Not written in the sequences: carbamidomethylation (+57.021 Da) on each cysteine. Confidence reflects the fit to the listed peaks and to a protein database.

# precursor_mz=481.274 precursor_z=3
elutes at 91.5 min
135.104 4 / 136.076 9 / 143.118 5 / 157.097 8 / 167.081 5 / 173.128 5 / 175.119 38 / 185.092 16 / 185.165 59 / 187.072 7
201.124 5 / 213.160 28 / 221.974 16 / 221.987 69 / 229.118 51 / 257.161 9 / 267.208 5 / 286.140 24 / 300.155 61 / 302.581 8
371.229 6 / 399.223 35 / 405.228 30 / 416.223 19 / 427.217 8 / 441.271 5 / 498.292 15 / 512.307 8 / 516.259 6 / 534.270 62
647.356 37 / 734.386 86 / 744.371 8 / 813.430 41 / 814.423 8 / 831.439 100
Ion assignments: 831.439 -> y7; 734.386 -> y6; 534.270 -> y4; 300.155 -> int(IDA); 185.165 -> a2; 229.118 -> int(ID); 813.430 -> y7-H2O; 175.119 -> y1; 647.356 -> y5; 399.223 -> int(VIDA); 405.228 -> y3; 213.160 -> b2; 286.140 -> int(DAV); 416.223 -> y7^2; 185.092 -> int(PS); 257.161 -> y2-NH3; 157.097 -> int(PS-CO); 427.217 -> int(PSIE); 512.307 -> b5; 187.072 -> int(DA); 516.259 -> y4-H2O; 441.271 -> b4; 173.128 -> int(SI-CO); 201.124 -> int(SI); 167.081 -> int(PS-H2O)
Sequence: LVIDAVPSIEMVR, 99%
Molecular formula: C64H112N16O19S
Theoretical neutral mass: 1440.8010 Da
Backbone bonds with an ion: 9 of 12
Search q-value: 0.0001
Stretches of unproven order: L1-V2, I3-D4, M11-V12

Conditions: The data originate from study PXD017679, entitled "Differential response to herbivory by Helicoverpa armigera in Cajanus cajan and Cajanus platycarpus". Derived from Cajanus cajan. The sample: material: leaf. The digesting enzyme was trypsin. For these measurements the instrument was Q Exactive HF.